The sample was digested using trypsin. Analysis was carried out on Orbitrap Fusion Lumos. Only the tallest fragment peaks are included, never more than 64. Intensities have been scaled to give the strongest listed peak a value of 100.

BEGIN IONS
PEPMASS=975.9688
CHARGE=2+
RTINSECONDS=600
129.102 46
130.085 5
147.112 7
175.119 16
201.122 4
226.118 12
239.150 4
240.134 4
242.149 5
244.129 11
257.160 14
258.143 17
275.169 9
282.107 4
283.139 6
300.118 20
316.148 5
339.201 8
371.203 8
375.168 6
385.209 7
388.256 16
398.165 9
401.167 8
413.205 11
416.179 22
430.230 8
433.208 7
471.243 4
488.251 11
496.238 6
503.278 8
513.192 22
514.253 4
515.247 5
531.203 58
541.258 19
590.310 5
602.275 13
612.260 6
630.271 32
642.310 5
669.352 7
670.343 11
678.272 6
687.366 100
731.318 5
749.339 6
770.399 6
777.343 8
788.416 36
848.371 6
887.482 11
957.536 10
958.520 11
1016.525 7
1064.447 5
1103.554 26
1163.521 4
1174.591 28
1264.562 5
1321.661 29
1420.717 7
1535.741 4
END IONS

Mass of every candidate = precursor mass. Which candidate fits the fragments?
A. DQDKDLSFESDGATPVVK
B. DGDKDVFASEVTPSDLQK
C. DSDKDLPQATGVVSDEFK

B
Matches (b and y ions) = 1 for A, 22 for B and 1 for C.

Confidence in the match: confident
Annotated peaks: y1-H2O = 129.102; y1-NH3 = 130.085; y1 = 147.112; internal-VT = 201.122; internal-LQ = 242.149; internal-DK = 244.129; y2-H2O = 257.160; y2-NH3 = 258.143; y2 = 275.169; internal-PSD-H2O = 282.107; internal-PSD = 300.118; internal-SEV = 316.148; internal-VTPS = 385.209; y3 = 388.256; b4-H2O = 398.165; internal-TPSD = 401.167; internal-PSDL = 413.205; b4 = 416.179; internal-DVFA = 433.208; y4 = 503.278; b5-H2O = 513.192; b5 = 531.203; internal-PSDLQ = 541.258; y5 = 590.310; a6 = 602.275; b6-H2O = 612.260; b6 = 630.271; y6-H2O = 669.352; y6-NH3 = 670.343; y6 = 687.366; a7 = 749.339; y7-H2O = 770.399; b7 = 777.343; y7 = 788.416; b8 = 848.371; y8 = 887.482; y9 = 1016.525; b10 = 1064.447; y10 = 1103.554; b11 = 1163.521; y11 = 1174.591; b12 = 1264.562; y12 = 1321.661; y13 = 1420.717; y14 = 1535.741